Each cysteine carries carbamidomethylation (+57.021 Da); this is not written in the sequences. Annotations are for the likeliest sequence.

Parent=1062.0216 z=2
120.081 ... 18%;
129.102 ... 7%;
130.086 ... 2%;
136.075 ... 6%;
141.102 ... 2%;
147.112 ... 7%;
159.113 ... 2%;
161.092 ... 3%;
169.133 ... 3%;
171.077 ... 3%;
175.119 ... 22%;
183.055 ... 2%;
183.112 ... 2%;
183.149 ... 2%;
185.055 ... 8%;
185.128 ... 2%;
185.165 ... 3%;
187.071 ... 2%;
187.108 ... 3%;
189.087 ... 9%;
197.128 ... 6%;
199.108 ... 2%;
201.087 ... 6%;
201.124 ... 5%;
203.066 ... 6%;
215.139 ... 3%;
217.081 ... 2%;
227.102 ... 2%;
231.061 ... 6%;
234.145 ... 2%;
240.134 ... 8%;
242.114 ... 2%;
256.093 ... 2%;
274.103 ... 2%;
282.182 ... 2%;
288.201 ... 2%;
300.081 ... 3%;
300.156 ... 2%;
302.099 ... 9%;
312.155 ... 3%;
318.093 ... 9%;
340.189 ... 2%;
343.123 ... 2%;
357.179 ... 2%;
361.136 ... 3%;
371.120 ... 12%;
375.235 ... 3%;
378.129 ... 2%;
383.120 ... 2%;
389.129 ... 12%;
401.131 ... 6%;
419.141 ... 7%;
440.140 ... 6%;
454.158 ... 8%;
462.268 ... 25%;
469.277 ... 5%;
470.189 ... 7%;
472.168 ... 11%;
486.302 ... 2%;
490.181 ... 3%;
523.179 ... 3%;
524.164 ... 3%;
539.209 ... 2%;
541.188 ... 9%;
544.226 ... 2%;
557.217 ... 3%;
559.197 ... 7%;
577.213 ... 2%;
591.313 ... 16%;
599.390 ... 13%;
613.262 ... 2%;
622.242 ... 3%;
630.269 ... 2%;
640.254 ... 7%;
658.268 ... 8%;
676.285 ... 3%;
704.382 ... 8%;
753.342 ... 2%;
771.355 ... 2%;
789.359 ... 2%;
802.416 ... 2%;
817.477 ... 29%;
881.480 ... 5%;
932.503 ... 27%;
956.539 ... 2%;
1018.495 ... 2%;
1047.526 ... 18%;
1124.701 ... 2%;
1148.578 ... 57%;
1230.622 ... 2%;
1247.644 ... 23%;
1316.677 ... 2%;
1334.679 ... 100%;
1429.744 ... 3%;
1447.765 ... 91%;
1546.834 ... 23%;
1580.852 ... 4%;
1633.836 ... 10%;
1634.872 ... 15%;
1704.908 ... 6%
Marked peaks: y1 +R at 175.119, y2 +I at 288.201, y3 +S at 375.235, y4 +S at 462.268, y5 +E at 591.313, y7 +LI at 817.477, y8 +D at 932.503, y9 +D at 1047.526, y10 +T at 1148.578, y11 +V at 1247.644, y12 +S at 1334.679, y13 +L at 1447.765, y14 +V at 1546.834, y16 +AS at 1704.908, b2 +TS at 189.087, b4 +N(deam)D at 419.141, b5 +A at 490.181, b6 +S at 577.213, b7 +V at 676.285, b8 +L at 789.359, y11-17 at 1230.622, y12-18 at 1316.677, y13-18 at 1429.744, b2-18 at 171.077, b4-18 at 401.131, b5-18 at 472.168, b6-18 at 559.197, b7-18 at 658.268, b8-18 at 771.355, a2 at 161.092, internal SV-28 at 159.113, internal LS-18 at 183.112, internal SN(deam)-18 at 185.055, internal DA at 187.071, internal SV at 187.108, internal LS at 201.124, internal SN(deam) at 203.066, internal TD at 217.081, internal N(deam)D at 231.061, internal DAS-18 at 256.093, internal DAS at 274.103, internal SN(deam)D-18 at 300.081, internal N(deam)DA at 302.099, internal SN(deam)D at 318.093, internal SN(deam)DA at 389.129
Plausible peptides:
#1 TSN(deam)DASVLSVTDDLIESSIR (high)
Mass error: +0.4 ppm; Intensity explained: 71%; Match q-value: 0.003; Residues the ladder does not order: T1-S2, N3-D4

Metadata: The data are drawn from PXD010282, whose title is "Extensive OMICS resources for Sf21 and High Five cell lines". Species in the dataset: Spodoptera frugiperda and Trichoplusia ni. Conditions of this sample: strain: Sf21; material: cells; extract: tryptic peptides, high pH reversed-phase prefractionated; method: MaxQuant Andromeda peak list, HCD FTMS. Digestion enzyme: trypsin. Charge deconvolution was applied to those fragments whose charge was readable.